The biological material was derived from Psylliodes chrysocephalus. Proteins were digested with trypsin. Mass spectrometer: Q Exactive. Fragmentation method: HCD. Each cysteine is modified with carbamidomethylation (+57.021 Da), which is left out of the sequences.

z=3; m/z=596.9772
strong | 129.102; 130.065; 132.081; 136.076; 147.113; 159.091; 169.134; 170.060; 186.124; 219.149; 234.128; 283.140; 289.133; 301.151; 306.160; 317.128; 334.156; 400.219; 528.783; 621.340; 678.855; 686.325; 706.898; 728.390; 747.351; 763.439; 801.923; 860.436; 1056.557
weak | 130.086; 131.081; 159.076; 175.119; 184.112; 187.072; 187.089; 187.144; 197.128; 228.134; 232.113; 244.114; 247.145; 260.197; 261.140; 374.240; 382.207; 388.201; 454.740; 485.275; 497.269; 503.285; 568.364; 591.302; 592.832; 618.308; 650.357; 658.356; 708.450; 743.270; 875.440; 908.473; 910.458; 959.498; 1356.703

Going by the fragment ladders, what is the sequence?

With a charge of 3+, the precursor at m/z 596.9772 amounts to 1787.910 Da as a neutral molecule.

Reading the y ions from the C-terminus, with water plus a proton (19.018) as the start:
y1 147.113: +128.095 = K
y2 260.197: +113.084 = L/I
y3 374.240: +114.043 = N
y4 503.285: +129.045 = E
y5 618.308: +115.023 = D
y6 747.351: +129.043 = E
y7 860.436: +113.085 = L/I
y8 959.498: +99.062 = V
y9 1056.557: +97.059 = P
y 1356.703: +300.146 = a gap, left open
MH+ minus the last y ion: 432.21 = a gap, left open

So far the sequence reads [gap 432.21][gap 300.146]PVLEDENLK, with masses in place of the unread parts. L stands for leucine or isoleucine, which have the same mass.

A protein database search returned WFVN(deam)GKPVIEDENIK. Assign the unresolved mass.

432.21 Da is WFV, whose residues add up to 432.216.
300.146 Da is N(deam)GK, whose residues add up to 300.143.
Calculated mass 1787.909 Da; observed 1787.910 Da.

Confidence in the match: 0.99
Assigned peaks:
- 1056.557: y9
- 306.160: a2
- 129.102: y1-H2O
- 159.091: imm(W)
- 678.855: y12²⁺
- 728.390: y13²⁺
- 334.156: b2
- 860.436: y7
- 528.783: y9²⁺
- 219.149: internal FV-CO
- 186.124: internal GK
- 301.151: internal N(deam)GK
- 747.351: y6
- 801.923: y14²⁺
- 169.134: internal PV-CO
- 147.113: y1
- 621.340: y11²⁺
- 400.219: internal VN(deam)GK
- 618.308: y5
- 503.285: y4
- 197.128: internal PV
- 130.086: y1-NH3
- 959.498: y8
- 247.145: internal FV
- 228.134: internal NI
- 591.302: parent-NH3³⁺
- 260.197: y2
- 592.832: y10²⁺
- 374.240: y3
- 485.275: y4-H2O
- 1356.703: y12